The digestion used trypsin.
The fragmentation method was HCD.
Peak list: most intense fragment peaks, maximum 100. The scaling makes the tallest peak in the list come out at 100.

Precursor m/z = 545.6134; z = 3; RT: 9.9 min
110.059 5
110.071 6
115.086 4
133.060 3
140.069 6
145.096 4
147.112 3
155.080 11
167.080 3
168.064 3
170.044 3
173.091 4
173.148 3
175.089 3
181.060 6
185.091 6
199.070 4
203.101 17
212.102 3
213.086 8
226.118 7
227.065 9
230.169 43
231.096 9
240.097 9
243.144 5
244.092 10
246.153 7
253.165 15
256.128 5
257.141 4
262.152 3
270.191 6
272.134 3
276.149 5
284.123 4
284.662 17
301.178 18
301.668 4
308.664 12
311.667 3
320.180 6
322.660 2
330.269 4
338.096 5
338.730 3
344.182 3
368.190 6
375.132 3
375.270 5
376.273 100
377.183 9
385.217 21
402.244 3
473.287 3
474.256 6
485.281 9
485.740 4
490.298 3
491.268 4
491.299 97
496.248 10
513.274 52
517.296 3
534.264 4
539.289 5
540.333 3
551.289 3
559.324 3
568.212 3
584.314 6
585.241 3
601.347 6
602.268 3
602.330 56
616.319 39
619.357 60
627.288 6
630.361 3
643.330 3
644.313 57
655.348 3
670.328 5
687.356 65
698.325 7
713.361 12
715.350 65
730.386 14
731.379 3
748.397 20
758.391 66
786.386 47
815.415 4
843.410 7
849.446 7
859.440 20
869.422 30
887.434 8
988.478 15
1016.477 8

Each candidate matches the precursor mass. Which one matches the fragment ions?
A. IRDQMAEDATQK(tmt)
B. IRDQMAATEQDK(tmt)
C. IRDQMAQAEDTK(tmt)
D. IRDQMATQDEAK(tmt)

B fits best. Compare the matched b and y ions: 8 for A, 16 for B, 9 for C and 8 for D.

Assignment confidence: 0.99
Marked peaks: y1 376.273, y2 491.299, y2 2+ 246.153, y3 619.357, y4 748.397, y5 849.446, b2 270.191, b3 385.217, b4 513.274, b4 2+ 257.141, b5 644.313, b5 2+ 322.660, b6 715.350, b7 786.386, b8 887.434, b9 1016.477, y2-H2O 473.287, y3-H2O 601.347, y3-NH3 602.330, y3-H2O 2+ 301.178, y3-NH3 2+ 301.668, y4-H2O 730.386, y4-NH3 731.379, b2-NH3 253.165, b3-NH3 368.190, b4-NH3 496.248, b5-NH3 627.288, b6-NH3 698.325, b8-H2O 869.422, a4 485.281, a5 616.319, a6 687.356, a7 758.391, a8 859.440, a9 988.478, int. AT-CO 145.096, int. AT-H2O 155.080, int. AT 173.091, int. TE-CO 203.101, int. TE-H2O 213.086, int. TE 231.096, int. DQ 244.092, int. RD 272.134, int. DQM 375.132, cleaved tag 230.169